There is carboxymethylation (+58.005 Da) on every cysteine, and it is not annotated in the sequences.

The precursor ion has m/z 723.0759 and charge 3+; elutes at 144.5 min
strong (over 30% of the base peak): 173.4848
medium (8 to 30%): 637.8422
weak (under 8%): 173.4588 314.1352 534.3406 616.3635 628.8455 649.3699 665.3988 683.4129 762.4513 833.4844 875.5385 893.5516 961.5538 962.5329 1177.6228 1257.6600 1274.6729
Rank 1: QLTLLGGPIPN(+0.98)TGAALDFVLR (about even)
Matched peaks: 314.1352 = PN(+0.98)T internal; 534.3406 = y4+; 628.8455 = y12-H2O++; 637.8422 = y12++; 649.3699 = y5+; 665.3988 = b7-H2O+; 683.4129 = b7+; 762.4513 = y6+; 833.4844 = y7+; 875.5385 = b9-H2O+; 893.5516 = b9+; 961.5538 = y9+; 1177.6228 = y11+; 1257.6600 = y12-NH3+; 1274.6729 = y12+

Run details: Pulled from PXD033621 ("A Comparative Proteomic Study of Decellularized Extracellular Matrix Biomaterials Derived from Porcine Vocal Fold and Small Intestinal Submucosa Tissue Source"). The biological material was derived from Sus scrofa. Recorded for this sample: material: vocal fold; treatment: decellularized. The proteins underwent trypsin digestion. Instrument used: Orbitrap Fusion.